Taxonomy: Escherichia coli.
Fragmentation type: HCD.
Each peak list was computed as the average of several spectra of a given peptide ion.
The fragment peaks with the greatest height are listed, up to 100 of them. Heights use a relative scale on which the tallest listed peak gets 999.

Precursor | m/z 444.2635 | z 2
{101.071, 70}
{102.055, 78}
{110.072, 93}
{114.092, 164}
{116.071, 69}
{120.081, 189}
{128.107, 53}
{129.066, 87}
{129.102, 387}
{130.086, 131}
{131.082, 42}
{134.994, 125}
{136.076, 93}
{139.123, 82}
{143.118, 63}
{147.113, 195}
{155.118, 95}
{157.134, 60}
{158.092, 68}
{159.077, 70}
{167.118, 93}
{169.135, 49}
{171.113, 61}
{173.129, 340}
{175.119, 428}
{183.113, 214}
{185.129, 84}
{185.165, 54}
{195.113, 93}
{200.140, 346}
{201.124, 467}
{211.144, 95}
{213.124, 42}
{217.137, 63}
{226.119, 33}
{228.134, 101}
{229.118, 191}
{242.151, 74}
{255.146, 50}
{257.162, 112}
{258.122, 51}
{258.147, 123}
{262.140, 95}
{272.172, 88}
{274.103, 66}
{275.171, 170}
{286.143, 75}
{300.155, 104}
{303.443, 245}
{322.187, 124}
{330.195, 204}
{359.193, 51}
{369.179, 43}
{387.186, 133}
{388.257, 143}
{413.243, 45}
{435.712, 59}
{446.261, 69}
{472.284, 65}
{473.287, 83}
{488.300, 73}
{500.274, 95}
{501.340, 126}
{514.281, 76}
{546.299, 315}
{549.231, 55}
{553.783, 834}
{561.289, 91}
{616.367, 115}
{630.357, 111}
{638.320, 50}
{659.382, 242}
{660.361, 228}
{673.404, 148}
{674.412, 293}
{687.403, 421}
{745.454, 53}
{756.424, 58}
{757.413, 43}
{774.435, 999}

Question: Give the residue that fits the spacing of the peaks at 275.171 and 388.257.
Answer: The distance between the peaks is 113.086, which fits the residue mass of leucine or isoleucine (L/I), 113.084.

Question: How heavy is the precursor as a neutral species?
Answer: It comes to 886.512 Da, via (m/z − 1.00728) × 2.

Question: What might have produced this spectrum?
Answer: ISADLLQK
Match confidence: 0.99
Next best: none close

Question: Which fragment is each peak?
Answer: 774.44 y7; 201.12 b2; 687.40 y6; 129.10 y1-H2O; 173.13 a2; 183.11 b2-H2O; 147.11 y1; 275.17 y2; 388.26 y3; 387.19 b4; 130.09 y1-NH3; 501.34 y4; 258.15 y2-NH3; 616.37 y5; 257.16 y2-H2O; 300.16 int(ADL); 500.27 b5; 101.07 immonium Q; 274.10 int(SAD); 472.28 a5; 756.42 y7-H2O; 359.19 a4; 413.24 int(ADLL); 369.18 b4-H2O; 757.41 y7-NH3

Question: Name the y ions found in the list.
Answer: y1, y2, y3, y4, y5, y6 and y7.

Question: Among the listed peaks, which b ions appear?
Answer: b2, b4 and b5.